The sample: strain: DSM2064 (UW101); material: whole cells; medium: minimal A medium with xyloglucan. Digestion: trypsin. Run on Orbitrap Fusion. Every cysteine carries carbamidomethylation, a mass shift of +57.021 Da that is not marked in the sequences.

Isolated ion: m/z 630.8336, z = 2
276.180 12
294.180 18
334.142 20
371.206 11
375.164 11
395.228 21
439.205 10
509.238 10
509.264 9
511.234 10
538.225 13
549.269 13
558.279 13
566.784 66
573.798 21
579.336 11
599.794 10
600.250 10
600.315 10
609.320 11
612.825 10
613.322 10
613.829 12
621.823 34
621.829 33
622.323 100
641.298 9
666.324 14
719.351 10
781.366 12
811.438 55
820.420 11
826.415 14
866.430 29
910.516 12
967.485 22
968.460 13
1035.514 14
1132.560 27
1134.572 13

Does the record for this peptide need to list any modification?
None.

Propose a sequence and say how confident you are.
KPYNYSITFK
Conf.: very high, 99%

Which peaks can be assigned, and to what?
- 294.180: y2
- 395.228: y3
- 1035.514: y8
- 1132.560: y9
- 566.784: y9^2
- 666.324: b5
- 866.430: b7
- 967.485: b8
- 558.279: y9-NH3^2
- 371.206: b3-H2O
- 549.269: b9-NH3^2
- 621.829: precursor-H2O^2
- 622.323: precursor-NH3^2
- 375.164: internal-PYN
- 538.225: internal-PYNY